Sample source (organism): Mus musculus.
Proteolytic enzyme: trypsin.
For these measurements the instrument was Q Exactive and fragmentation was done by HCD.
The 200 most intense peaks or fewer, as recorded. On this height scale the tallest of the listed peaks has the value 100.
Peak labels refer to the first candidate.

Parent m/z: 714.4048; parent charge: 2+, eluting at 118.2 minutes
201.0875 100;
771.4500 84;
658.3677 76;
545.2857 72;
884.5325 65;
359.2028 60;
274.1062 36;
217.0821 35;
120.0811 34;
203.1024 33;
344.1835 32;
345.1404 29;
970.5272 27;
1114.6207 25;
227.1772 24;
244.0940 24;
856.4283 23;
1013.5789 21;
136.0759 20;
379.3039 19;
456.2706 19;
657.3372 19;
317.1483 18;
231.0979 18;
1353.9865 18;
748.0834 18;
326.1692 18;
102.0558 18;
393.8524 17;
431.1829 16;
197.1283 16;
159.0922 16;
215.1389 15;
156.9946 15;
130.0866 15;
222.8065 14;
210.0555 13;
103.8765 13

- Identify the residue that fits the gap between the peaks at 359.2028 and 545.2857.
  The step is 186.0829; tryptophan (W) has residue mass 186.0793 and matches it.

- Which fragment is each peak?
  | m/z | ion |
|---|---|
| 203.1024 | y(2) |
| 359.2028 | y(3) |
| 545.2857 | y(4) |
| 658.3677 | y(5) |
| 771.4500 | y(6) |
| 884.5325 | y(7) |
| 1013.5789 | y(8) |
| 1114.6207 | y(9) |
| 201.0875 | b(2) |
| 657.3372 | b(6) |
| 197.1283 | internal IT-H2O |
| 215.1389 | internal IT |
| 227.1772 | internal LI |
| 231.0979 | internal TE |
| 326.1692 | internal EIT-H2O |
| 344.1835 | internal EIT |
| 456.2706 | internal LWR |
| 102.0558 | imm(E) |
| 159.0922 | imm(W) |

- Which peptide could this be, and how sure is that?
  AEITELILWRPS
Confidence: 0.99
Other candidates: nothing close

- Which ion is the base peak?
  m/z 201.0875 is identified as b(2), representing the first 2 residues (AE), charge 1+.

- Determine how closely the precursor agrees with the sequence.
  theoretical_mz=714.3983; error=+9.1 ppm.

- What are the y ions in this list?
  y2, y3, y4, y5, y6, y7, y8 and y9.

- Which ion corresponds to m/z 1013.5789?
  That's y(8) at m/z 1013.5789, in other words the last 8 residues (ELILWRPS), charge 1+.